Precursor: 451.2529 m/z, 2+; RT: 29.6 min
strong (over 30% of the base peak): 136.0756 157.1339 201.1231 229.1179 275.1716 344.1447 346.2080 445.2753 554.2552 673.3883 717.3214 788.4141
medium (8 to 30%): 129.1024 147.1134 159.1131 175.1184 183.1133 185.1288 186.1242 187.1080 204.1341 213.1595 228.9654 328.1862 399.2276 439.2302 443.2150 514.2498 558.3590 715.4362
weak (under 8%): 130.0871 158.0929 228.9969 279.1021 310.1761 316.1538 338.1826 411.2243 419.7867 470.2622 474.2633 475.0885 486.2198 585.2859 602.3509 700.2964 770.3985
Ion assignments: 147.1134 = y1, 204.1341 = y2, 275.1716 = y3, 346.2080 = y4, 445.2753 = y5, 558.3590 = y6, 673.3883 = y7, 788.4141 = y8, 229.1179 = b2, 344.1447 = b3, 129.1024 = y1-H2O, 130.0871 = y1-NH3, 186.1242 = y2-H2O, 187.1080 = y2-NH3, 770.3985 = y8-H2O, 201.1231 = a2, 316.1538 = a3, 213.1595 = internal IV, 328.1862 = internal DIV, 443.2150 = internal DDIV
Candidate peptides:
1) IDDIVAAGK (prob. 50%)
2) IDDLVAAGK (prob. 50%)
Observed mass: 900.491 Da

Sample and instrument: Experimental condition: organism: Metallosphaera javensis; material: whole cells; treatment: none (host monoculture). Digestion protease: trypsin. Instrument = Orbitrap Exploris 480; fragmentation = HCD.